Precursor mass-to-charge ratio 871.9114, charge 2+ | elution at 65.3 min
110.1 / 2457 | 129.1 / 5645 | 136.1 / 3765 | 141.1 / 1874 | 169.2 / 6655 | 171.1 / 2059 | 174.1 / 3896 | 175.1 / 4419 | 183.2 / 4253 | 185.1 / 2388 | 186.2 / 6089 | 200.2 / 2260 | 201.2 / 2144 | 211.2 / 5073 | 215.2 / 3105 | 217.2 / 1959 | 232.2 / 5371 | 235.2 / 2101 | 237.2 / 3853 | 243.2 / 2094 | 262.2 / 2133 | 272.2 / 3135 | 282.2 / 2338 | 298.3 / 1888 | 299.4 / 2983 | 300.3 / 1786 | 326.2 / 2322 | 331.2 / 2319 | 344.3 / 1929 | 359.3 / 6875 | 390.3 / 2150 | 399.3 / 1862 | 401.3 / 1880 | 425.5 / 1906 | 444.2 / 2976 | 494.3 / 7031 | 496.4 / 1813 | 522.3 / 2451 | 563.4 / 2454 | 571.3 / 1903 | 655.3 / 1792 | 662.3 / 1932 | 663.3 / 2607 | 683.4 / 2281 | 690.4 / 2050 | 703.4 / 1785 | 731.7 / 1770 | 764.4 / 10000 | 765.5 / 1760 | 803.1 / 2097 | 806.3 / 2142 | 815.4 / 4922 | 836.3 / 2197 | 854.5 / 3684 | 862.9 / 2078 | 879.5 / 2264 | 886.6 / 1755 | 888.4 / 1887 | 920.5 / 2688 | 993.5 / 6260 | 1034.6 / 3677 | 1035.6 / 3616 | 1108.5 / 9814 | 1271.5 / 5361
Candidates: {"IPAW[Trp->Kynurenin]YDNDGNVYVGR": "90%"}
Modified residues: oxidation to kynurenine on W4 | Molecular formula: C78H111N21O25 | Error: +1.3 ppm | Share of listed intensity explained: 40% | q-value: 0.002
Ion assignments: {"y1+": 175.1, "y2+": 232.2, "y3+": 331.2, "y4+": 494.3, "y7+": 764.4, "y8+": 879.5, "y9+": 993.5, "y10+": 1108.5, "y11+": 1271.5, "y14++": 815.4, "b2+": 211.2, "b3+": 282.2, "y6-NH3+": 690.4, "a2+": 183.2, "a4+": 444.2, "prec-H2O++": 862.9, "immonium Y": 136.1, "y7+ iso1": 765.5}

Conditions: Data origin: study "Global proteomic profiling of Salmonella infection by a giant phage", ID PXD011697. The sample under study is from Salmonella phage SPN3US. Protein cleavage by trypsin. Measurements were performed with Orbitrap Fusion Lumos as the instrument. Low-resolution MS/MS; allow 0.5 m/z on fragment masses.